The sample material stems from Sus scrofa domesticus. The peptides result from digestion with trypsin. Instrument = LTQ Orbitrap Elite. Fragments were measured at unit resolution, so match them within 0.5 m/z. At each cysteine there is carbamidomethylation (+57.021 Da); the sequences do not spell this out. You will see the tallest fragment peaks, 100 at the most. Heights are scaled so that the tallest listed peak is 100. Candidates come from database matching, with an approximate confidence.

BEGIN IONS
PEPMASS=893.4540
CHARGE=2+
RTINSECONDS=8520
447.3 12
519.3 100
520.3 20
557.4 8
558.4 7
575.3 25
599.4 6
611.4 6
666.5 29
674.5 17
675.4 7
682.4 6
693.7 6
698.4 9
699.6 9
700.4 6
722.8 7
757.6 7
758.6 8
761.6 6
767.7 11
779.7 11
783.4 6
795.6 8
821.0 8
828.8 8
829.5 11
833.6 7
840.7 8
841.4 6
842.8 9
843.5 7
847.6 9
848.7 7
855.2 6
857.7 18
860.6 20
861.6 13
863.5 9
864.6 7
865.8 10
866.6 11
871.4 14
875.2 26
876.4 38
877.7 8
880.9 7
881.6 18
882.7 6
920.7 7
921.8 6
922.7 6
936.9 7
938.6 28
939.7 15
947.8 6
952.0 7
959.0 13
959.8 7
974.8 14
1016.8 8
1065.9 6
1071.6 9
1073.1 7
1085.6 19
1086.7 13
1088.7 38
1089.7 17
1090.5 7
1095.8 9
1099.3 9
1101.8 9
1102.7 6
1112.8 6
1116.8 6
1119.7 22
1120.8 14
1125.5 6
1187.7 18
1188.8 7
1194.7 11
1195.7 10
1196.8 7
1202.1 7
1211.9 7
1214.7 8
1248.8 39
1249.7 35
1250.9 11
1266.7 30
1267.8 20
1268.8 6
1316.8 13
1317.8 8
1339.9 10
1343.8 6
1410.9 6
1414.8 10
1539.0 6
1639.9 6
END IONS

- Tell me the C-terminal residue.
  Lysine [K].

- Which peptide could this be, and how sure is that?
  LDLQEVNNWVQAQTK
Reliability: 90%

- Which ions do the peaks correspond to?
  {"1088.7": "y9", "575.3": "y5", "860.6": "y7", "1187.7": "y10", "1089.7": "y9 13C", "674.5": "y6", "974.8": "y8", "861.6": "y7 13C", "1316.8": "y11", "447.3": "y4", "1194.7": "b10-NH3", "779.7": "y13^2", "1339.9": "b11", "1195.7": "b10-NH3 13C", "1071.6": "y9-NH3", "698.4": "b6", "557.4": "y5-H2O", "795.6": "b7-NH3", "1317.8": "y11 13C", "1211.9": "b10", "843.5": "y7-NH3", "1188.8": "y10 13C", "675.4": "y6 13C", "1112.8": "b9", "1410.9": "b12", "1639.9": "b14", "599.4": "b5", "1539.0": "b13"}

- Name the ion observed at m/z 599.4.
  You are looking at b5 at m/z 599.4, which corresponds to the first 5 residues (LDLQE), charge 1+.